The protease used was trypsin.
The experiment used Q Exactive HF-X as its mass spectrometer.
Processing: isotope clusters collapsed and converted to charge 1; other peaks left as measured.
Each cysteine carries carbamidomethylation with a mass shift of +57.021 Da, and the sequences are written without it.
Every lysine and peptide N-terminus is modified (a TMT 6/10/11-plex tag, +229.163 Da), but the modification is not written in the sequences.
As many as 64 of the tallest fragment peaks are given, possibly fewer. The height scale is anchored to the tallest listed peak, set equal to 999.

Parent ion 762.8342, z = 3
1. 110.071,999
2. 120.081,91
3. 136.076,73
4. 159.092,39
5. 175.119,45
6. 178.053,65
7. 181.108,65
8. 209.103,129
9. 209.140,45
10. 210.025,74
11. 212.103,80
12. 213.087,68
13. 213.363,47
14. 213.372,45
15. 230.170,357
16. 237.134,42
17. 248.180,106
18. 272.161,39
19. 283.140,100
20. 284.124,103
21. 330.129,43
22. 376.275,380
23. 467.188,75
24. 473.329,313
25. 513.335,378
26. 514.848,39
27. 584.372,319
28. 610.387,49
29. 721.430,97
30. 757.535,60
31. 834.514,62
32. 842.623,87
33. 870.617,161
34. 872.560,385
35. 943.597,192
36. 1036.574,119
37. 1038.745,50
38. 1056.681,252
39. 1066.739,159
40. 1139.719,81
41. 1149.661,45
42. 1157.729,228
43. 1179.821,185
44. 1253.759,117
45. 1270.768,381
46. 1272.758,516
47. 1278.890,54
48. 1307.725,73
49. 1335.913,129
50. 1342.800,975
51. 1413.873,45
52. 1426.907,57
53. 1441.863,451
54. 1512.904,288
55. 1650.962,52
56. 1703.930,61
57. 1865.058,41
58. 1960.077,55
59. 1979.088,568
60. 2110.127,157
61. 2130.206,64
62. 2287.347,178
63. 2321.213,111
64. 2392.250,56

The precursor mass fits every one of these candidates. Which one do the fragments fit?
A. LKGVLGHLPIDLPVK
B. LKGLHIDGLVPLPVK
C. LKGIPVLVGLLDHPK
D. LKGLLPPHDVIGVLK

Pick C, LKGIPVLVGLLDHPK. Matched b and y ions: 2 for A, 3 for B, 9 for C and 3 for D.

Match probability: 99%
Identified fragments: 110.071 = imm(H); 230.170 = cleaved tag; 376.275 = y1; 473.329 = y2; 610.387 = y3; 757.535 = b3; 842.623 = a4; 870.617 = b4; 1038.745 = a6; 1066.739 = b6; 1179.821 = b7; 1278.890 = b8; 1335.913 = b9